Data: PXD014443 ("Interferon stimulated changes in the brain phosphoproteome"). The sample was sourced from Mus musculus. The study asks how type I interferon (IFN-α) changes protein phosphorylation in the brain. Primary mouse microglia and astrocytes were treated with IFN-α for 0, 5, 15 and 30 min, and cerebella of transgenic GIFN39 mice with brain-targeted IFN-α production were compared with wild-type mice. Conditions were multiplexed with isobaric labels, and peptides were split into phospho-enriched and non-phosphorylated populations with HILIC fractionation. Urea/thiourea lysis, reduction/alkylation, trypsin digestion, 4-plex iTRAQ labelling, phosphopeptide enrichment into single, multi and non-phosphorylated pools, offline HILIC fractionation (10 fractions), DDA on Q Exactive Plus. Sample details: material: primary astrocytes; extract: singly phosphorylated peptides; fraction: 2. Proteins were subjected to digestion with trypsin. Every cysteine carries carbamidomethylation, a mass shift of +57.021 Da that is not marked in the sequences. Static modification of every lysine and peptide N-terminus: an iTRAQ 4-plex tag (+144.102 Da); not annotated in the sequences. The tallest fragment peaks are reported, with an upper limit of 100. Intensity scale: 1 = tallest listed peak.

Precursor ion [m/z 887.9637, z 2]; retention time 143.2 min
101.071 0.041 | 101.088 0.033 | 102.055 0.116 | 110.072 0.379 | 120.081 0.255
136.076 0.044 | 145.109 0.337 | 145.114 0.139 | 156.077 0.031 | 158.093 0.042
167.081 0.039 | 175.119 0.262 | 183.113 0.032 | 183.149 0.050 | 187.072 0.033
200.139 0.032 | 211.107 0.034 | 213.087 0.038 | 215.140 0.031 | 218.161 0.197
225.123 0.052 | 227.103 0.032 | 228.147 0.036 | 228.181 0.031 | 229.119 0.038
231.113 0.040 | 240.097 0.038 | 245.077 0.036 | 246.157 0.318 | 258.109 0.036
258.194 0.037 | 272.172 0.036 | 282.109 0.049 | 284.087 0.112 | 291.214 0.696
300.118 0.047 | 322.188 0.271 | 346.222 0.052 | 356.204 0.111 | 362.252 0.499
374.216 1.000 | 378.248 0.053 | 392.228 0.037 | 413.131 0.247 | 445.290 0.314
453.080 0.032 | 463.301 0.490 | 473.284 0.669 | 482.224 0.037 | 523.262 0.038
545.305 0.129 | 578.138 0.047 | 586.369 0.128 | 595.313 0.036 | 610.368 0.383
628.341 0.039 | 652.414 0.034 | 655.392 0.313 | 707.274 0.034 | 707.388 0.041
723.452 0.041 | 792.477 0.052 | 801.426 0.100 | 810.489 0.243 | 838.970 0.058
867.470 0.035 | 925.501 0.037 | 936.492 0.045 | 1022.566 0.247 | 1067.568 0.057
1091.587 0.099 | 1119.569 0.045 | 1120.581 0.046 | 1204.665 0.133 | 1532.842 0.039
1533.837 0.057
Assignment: TQVLS(+79.97)PDSLFTAK, 99%
Modified residues: phosphorylation on S5 | Chemical formula: C71[13C]6H128N17[15N]2O26P | Precursor error: -1.6 ppm | Matched intensity: 68% | Backbone bonds with an ion: 12 of 12 | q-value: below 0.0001 | Protein match: Afadin (Afdn, Q9QZQ1) | Residues: 1715-1727 | Taxon: Mus musculus | Measured neutral mass: 1773.913 Da | Order not shown by the fragments: none
Explained peaks:
- 101.071: imm(Q)
- 120.081: imm(F)
- 145.109: tag ion
- 213.087: PD internal
- 218.161: a1
- 246.157: b1
- 282.109: PDS-H2O internal
- 291.214: y1
- 300.118: PDS internal
- 346.222: a2
- 356.204: b2-H2O
- 362.252: y2
- 374.216: b2
- 445.290: a3
- 463.301: y3
- 473.284: b3
- 586.369: b4
- 610.368: y4
- 655.392: b5-H3PO4
- 723.452: y5
- 792.477: y6-H2O
- 810.489: y6
- 838.970: prec-H3PO4++
- 867.470: b7-H3PO4
- 925.501: y7
- 1022.566: y8
- 1091.587: y9-H3PO4
- 1204.665: y10-H3PO4